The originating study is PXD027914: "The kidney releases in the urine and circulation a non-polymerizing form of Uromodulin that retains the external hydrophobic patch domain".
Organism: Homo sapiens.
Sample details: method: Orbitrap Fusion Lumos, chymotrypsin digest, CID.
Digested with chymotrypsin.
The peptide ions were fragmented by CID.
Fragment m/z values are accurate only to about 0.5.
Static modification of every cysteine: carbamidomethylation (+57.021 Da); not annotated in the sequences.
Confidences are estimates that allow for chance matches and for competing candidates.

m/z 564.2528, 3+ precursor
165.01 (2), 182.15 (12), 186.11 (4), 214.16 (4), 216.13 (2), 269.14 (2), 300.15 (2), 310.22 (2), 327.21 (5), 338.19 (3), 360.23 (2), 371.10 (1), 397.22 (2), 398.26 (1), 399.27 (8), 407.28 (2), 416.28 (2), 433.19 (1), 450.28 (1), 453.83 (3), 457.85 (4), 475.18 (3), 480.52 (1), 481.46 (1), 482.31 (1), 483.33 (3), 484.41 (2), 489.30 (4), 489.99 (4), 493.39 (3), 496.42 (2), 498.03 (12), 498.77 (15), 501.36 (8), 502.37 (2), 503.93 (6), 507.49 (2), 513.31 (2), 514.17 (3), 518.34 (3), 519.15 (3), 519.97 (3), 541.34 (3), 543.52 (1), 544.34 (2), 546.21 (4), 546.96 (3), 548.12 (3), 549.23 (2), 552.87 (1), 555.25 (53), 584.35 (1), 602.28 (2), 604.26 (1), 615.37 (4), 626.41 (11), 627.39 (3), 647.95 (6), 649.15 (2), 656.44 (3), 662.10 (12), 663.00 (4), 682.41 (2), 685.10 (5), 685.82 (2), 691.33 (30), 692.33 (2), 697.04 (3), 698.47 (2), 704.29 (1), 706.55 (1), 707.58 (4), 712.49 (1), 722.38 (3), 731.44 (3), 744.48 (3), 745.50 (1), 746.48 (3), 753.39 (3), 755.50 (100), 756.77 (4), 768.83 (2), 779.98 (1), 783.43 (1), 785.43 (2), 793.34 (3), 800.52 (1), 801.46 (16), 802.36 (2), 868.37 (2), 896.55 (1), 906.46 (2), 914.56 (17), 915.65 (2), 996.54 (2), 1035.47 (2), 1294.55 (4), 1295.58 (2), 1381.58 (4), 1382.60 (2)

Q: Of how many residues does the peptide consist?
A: Peptide length = 13 residues.

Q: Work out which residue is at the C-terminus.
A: That is tyrosine (Y).

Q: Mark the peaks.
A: 182.15 (y1 +Y); 656.44 (y5); 501.36 (b4); 793.34 (b6 +EY); 453.83 (b7^2+ +L); 518.34 (b8^2+ +E); 1294.55 (b10 +CV); 647.95 (b10^2+); 1381.58 (b11 +S); 691.33 (b11^2+); 755.50 (b12^2+ +K); 483.33 (b4-H2O); 498.03 (b12-H2O^3+); 502.37 (b4 M+1); 1295.58 (b10 M+1); 1382.60 (b11 M+1)

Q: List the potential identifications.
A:
1. HFTDEYLECVSKY, probability 99%

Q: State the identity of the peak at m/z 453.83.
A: Ion: b7^2+. m/z: 453.83. Corresponds to the first 7 residues (HFTDEYL), charge 2+.

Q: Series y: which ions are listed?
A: y1 and y5.